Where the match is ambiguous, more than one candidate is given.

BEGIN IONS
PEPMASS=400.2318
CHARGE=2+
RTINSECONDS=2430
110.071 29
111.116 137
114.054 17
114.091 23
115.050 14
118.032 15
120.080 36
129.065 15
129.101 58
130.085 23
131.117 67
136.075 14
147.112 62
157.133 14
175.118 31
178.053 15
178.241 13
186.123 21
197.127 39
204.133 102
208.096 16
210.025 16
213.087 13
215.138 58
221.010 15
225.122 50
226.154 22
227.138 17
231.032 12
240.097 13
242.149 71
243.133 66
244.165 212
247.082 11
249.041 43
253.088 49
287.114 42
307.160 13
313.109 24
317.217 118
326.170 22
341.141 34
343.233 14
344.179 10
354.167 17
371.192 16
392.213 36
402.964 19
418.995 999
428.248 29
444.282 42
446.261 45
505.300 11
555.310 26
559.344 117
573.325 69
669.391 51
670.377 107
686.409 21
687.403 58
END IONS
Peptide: [Acetyl]-ALETVPK
Conf.: 99%
Modifications: acetylation on the N-terminus; Calculated monoisotopic mass: 798.4487 Da; Intensity explained: 19%; Bonds covered: 6 of 6; Protein: Transcription elongation factor SPT4 (SUPT4H1, P63272); Location: 2-8; Protein's organism: Homo sapiens; Precursor neutral mass: 798.449 Da; Stretches of unproven order: none
Explained peaks: y1 at 147.112, y2 at 244.165, y3 at 343.233, y4 at 444.282, y5 at 573.325, y6 at 686.409, b1 at 114.054, b2 at 227.138, y1-H2O at 129.101, y1-NH3 at 130.085, y2-H2O at 226.154, y5-H2O at 555.310, y6-NH3 at 669.391

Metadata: The material is from Homo sapiens. Full-length cDNA long-read sequencing of lung adenocarcinoma cell lines was used to catalogue aberrant splicing isoforms and potential neoantigens. Shotgun proteomics of 11 non-small cell lung cancer cell lines, searched against cell-line-specific isoform databases, validated translation of isoform-specific peptides. Recorded for this sample: material: cultured cells; health: non-small cell lung cancer; strain: VMRC-LCD; extract: tryptic peptides, SCX-StageTip fractionated. Cleaved with trypsin. Acquisition was done on Orbitrap Fusion Lumos.